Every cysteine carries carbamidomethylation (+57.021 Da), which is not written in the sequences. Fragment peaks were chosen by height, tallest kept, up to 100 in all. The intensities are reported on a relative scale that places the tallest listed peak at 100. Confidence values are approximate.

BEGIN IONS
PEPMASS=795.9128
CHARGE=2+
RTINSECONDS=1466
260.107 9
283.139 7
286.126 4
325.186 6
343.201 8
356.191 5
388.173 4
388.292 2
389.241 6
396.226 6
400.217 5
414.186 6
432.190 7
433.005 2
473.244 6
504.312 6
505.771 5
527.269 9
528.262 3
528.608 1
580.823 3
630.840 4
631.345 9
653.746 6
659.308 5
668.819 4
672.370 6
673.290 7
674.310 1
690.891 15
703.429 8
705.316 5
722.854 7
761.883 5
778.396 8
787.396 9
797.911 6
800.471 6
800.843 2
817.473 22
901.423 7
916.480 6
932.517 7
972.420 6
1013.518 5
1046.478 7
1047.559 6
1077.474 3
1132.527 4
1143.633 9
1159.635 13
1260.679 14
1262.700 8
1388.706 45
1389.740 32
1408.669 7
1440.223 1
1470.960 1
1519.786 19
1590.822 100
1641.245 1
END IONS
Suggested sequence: AMGATINDNTVDKIK [0.99]
Formula: C66H115N19O24S
Monoisotopic mass: 1589.8083 Da
Error: +1.7 ppm
Explained intensity: 46%
Cleavages seen: 9 of 14
Taxon: Flavobacterium johnsoniae
Measured neutral mass: 1589.811 Da
Residues the ladder does not order: M2-G3, I6-N7, T10-D12, K13-I14
Labelled peaks: 260.107 b3, 388.292 y3, 400.217 int ATIN, 414.186 b5-H2O, 432.190 b5, 527.269 b6-H2O, 630.840 y11²⁺, 659.308 b7, 703.429 y6, 722.854 b14²⁺, 787.396 precursor-NH3²⁺, 817.473 y7, 932.517 y8, 972.420 b10-NH3, 1159.635 y10, 1260.679 y11, 1519.786 y14, 1590.822 precursor

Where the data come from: Sample species: Flavobacterium johnsoniae. Digested with trypsin. The instrument used was timsTOF Pro.